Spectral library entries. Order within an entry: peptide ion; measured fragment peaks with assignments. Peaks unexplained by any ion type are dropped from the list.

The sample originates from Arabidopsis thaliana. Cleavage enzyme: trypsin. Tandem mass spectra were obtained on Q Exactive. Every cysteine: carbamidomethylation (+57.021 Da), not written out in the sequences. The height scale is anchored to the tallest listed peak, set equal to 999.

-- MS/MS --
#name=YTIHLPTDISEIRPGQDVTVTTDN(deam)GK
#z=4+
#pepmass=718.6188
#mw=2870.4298
(129.10; 190) "y1-H2O+"
(130.09; 81) "y1-NH3+"
(136.08; 252) "Y immonium"
(147.11; 108) "y1+"
(173.13; 336) "int(IS-CO)"
(186.12; 76) "y2-H2O+"
(187.11; 77) "y2-NH3+"
(201.12; 267) "int(IS)"
(204.13; 704) "y2+"
(217.08; 77) "int(TD)"
(223.16; 121) "int(IH-CO)"
(237.12; 86) "a2+"
(251.15; 309) "int(IH)"
(301.15; 71) "y3-H2O+"
(319.16; 607) "y3+"
(364.24; 119) "int(IHL)"
(398.17; 103) "int(PGQD)"
(416.18; 76) "y4-H2O+"
(433.16; 82) "int(TTDN(deam))"
(434.19; 216) "y4+"
(465.29; 85) "int(TIHL)"
(471.24; 182) "b8++"
(487.27; 162) "a4+"
(497.25; 80) "b4-H2O+"
(515.26; 494) "b4+"
(535.24; 365) "y5+"
(600.36; 286) "a5+"
(610.34; 171) "b5-H2O+"
(618.28; 134) "y6-H2O+"
(628.35; 970) "b5+"
(636.29; 999) "y6+"
(735.36; 382) "y7+"
(770.41; 90) "b13++"
(801.41; 152) "y15++"
(818.39; 91) "y8-H2O+"
(836.40; 615) "y8+"
(865.94; 114) "y16++"
(900.45; 111) "y17-H2O++"
(909.45; 397) "y17++"
(941.48; 637) "b8+"
(969.00; 515) "b17++"
(1018.53; 94) "b18++"
(1054.56; 109) "b9+"
(1060.06; 127) "b19-H2O++"
ID confidence: very high, 99%

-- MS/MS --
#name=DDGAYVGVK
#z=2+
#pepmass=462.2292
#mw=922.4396
(129.07; 117) "int(GA)"
(129.10; 549) "y1-H2O+"
(130.09; 433) "y1-NH3+"
(136.08; 507) "Y immonium"
(147.11; 722) "y1+"
(203.07; 776) "a2+"
(231.06; 688) "b2+"
(235.15; 94) "int(YV-CO)"
(246.18; 167) "y2+"
(263.14; 83) "int(YV)"
(270.08; 70) "b3-H2O+"
(288.08; 421) "b3+"
(292.13; 209) "int(GAY)"
(303.20; 719) "y3+"
(320.16; 224) "int(YVG)"
(359.12; 62) "b4+"
(402.27; 508) "y4+"
(565.34; 784) "y5+"
(636.37; 93) "y6+"
(693.40; 999) "y7+"
ID confidence: very high, 99%

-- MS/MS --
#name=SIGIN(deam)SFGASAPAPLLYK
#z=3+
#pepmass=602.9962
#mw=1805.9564
(120.08; 312) "F immonium"
(129.10; 105) "y1-H2O+"
(130.09; 53) "y1-NH3+"
(136.08; 68) "Y immonium"
(141.10; 216) "int(AP-CO)"
(143.12; 142) "int(IG-CO)"
(147.11; 117) "y1+"
(169.10; 198) "int(AP)"
(171.11; 117) "int(IG)"
(173.13; 999) "a2+"
(183.15; 106) "int(PL-CO)"
(201.12; 265) "b2+"
(203.07; 27) "int(N(deam)S)"
(205.10; 50) "int(FG)"
(211.15; 200) "int(PL)"
(258.15; 209) "b3+"
(266.15; 78) "int(PAP)"
(276.14; 21) "int(FGA)"
(292.17; 25) "y2-H2O+"
(310.18; 143) "y2+"
(317.20; 70) "y5++"
(324.23; 186) "int(PLL)"
(343.23; 70) "a4+"
(371.23; 24) "b4+"
(373.17; 22) "int(GIN(deam)S)"
(379.24; 204) "int(PAPL)"
(401.25; 217) "y7++"
(407.16; 45) "int(N(deam)SFG)"
(423.27; 127) "y3+"
(487.29; 65) "int(PLLY)"
(492.32; 175) "int(PAPLL)"
(536.35; 25) "y4+"
(555.29; 24) "b6-H2O+"
(573.28; 25) "b6+"
(633.40; 800) "y5+"
(655.38; 117) "int(PAPLLY)"
(704.44; 178) "y6+"
(759.37; 24) "b8-H2O+"
(801.49; 926) "y7+"
(848.43; 24) "b9+"
(872.53; 93) "y8+"
(917.44; 58) "b10-H2O+"
(959.57; 111) "y9+"
(1087.62; 70) "y11+"
ID confidence: high, 95%